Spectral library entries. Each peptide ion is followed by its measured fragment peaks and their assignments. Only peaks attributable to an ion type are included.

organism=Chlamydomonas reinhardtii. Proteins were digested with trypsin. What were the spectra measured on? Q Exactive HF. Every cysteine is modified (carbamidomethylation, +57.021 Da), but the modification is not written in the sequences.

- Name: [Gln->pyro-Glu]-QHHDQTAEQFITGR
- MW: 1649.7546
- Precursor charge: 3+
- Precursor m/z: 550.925
      m/z    Height annotation
  120.081        11 immonium F
  175.119        23        y1
  333.193        45        y3
  386.157        16        b3
  446.271        52        y4
  501.183        45        b4
  518.209        11 internal-HHDQ
  593.341       100        y5
  629.245        33        b5
  704.370        28    y6-NH3
  712.281        46    b6-H2O
  721.396        47        y6
  801.335        53        b7
  833.429        15    y7-NH3
  930.366        44        b8
//
Match confidence: 99%